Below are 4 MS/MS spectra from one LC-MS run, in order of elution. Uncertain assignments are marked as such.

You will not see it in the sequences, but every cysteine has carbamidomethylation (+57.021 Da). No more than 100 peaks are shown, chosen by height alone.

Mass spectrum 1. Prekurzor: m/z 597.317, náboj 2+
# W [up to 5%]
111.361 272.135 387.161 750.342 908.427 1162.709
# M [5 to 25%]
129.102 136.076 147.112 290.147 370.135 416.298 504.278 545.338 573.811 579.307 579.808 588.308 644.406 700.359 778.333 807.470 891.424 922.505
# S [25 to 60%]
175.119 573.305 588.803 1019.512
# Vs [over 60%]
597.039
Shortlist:
1. (+27.99)-SRDYVELKR (confidence 0.65)
2. S(+27.99)RDYVELKR (confidence 0.20)
3. none of these (confidence 0.15)
The peaks do not settle the modification site.
Organism: Saccharomyces cerevisiae
Peaks accounted for under the best match:
175.119: y1
416.298: y3
545.338: y4
644.406: y5
807.470: y6
922.505: y7
272.135: b2
387.161: b3
778.333: b6
891.424: b7
1019.512: b8
370.135: b3-NH3
750.342: a6
588.308: p-H2O^2
588.803: p-NH3^2
136.076: imm(Y)

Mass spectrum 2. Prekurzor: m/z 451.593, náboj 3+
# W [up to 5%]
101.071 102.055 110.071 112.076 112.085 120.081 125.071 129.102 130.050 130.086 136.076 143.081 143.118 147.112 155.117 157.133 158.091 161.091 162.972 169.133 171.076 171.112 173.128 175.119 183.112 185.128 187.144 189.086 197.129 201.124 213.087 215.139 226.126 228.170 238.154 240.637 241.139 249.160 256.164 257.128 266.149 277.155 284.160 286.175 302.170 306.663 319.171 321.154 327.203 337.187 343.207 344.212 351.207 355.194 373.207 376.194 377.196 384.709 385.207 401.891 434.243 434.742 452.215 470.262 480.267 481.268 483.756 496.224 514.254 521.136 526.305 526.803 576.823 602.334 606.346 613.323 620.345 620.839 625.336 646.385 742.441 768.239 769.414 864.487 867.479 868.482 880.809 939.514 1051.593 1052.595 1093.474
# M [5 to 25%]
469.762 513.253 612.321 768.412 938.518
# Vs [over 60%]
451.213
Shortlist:
1. ISTLAVK(+27.99)VHGGSR (confidence 0.90)
Chemical formula: C58H101N19O18
Monoisotopic mass: 1351.7572 Da
Explained intensity: 44%
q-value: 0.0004
Organism: Saccharomyces cerevisiae
Order taken from the database: G11-S12
Peaks accounted for:
175.119: y1
319.171: y3
376.194: y4
513.253: y5
257.128: y5^2
612.321: y6
306.663: y6^2
768.412: y7
384.709: y7^2
867.479: y8
434.243: y8^2
938.518: y9
469.762: y9^2
1051.593: y10
526.305: y10^2
351.207: y10^3
576.823: y11^2
620.345: y12^2
201.124: b2
302.170: b3
158.091: y1-NH3
496.224: y5-NH3
183.112: b2-H2O
284.160: b3-H2O
173.128: a2
143.118: AV-CO internal
157.133: LA-CO internal
161.091: ST-CO internal
171.076: ST-H2O internal
171.112: AV internal
185.128: LA internal
187.144: TL-CO internal
189.086: ST internal
197.129: TL-H2O internal
215.139: TL internal
228.170: VK(+27.99)-CO internal
256.164: VK(+27.99) internal
286.175: TLA internal
327.203: AVK(+27.99) internal
373.207: STLA internal
110.071: imm(H)
112.085: imm(R-NH3)
377.196: y4 iso1
385.207: y7^2 iso1
434.742: y8^2 iso1
470.262: y9^2 iso1
514.254: y5 iso1
526.803: y10^2 iso1
613.323: y6 iso1
769.414: y7 iso1
868.482: y8 iso1
939.514: y9 iso1
1052.595: y10 iso1

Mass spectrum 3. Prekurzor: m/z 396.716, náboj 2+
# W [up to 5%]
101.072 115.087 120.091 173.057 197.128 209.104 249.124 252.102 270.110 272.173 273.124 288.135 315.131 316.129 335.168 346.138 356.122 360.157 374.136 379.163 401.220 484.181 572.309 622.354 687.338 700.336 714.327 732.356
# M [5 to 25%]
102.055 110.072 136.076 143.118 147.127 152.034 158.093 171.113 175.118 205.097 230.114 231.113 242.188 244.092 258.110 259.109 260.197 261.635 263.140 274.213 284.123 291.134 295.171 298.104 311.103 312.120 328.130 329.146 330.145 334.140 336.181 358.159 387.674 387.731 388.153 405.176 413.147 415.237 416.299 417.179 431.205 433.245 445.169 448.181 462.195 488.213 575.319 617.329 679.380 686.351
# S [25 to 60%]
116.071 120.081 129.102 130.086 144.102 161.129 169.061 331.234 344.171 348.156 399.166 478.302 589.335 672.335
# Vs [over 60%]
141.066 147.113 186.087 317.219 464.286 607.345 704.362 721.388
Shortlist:
1. ANE(+14.02)FGIK (confidence 0.90)
Chemical formula: C36H57N9O11
Monoisotopic mass: 791.4178 Da
Explained intensity: 58%
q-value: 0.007
Organism: Saccharomyces cerevisiae
Order taken from the database: none
Peaks accounted for:
147.113: y1
260.197: y2
317.219: y3
464.286: y4
607.345: y5
721.388: y6
186.087: b2
329.146: b3
129.102: y1-H2O
130.086: y1-NH3
242.188: y2-H2O
589.335: y5-H2O
295.171: y5-H2O^2
704.362: y6-NH3
169.061: b2-NH3
312.120: b3-NH3
158.093: a2
143.118: GI-CO internal
171.113: GI internal
205.097: FG internal
230.114: NE(+14.02)-CO internal
258.110: NE(+14.02) internal
263.140: E(+14.02)F-CO internal
273.124: E(+14.02)F-H2O internal
291.134: E(+14.02)F internal
330.145: E(+14.02)FG-H2O internal
348.156: E(+14.02)FG internal
405.176: NE(+14.02)F internal
462.195: NE(+14.02)FG internal
120.081: imm(F)

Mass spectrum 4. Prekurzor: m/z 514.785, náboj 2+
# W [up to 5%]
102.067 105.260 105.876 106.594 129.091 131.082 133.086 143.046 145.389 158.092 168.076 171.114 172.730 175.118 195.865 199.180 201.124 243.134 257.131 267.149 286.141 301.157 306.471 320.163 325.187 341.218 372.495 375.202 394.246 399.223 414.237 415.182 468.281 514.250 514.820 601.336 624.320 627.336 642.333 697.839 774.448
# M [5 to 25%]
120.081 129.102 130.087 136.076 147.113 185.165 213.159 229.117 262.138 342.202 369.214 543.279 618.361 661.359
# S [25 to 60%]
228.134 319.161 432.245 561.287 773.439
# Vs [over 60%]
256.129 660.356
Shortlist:
1. (+27.99)-GGLIVELGDK (confidence 0.85)
2. none of these (confidence 0.15)
Chemical formula: C45H77N11O16
Monoisotopic mass: 1027.5550 Da
Explained intensity: 83%
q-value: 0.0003
Organism: Saccharomyces cerevisiae
Order taken from the database: G1-G2
Peaks accounted for:
147.113: y1
262.138: y2
319.161: y3
432.245: y4
561.287: y5
660.356: y6
773.439: y7
143.046: b2
256.129: b3
369.214: b4
468.281: b5
129.102: y1-H2O
130.087: y1-NH3
414.237: y4-H2O
543.279: y5-H2O
228.134: a3
341.218: a4
171.114: GL internal
185.165: IV-CO internal
201.124: VE-CO internal
213.159: IV internal
229.117: VE internal
243.134: EL internal
286.141: LGD internal
342.202: IVE internal
399.223: VELG internal
415.182: ELGD internal
257.131: b3 iso1
320.163: y3 iso1
661.359: y6 iso1
774.448: y7 iso1

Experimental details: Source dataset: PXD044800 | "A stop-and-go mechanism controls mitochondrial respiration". The origin of the sample is Saccharomyces cerevisiae. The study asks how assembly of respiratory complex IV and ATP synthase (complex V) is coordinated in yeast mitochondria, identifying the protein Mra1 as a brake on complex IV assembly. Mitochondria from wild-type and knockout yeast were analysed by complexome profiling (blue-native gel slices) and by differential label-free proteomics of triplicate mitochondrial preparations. The digestion used trypsin. The mass spectrometer used for acquisition was Orbitrap Exploris 480.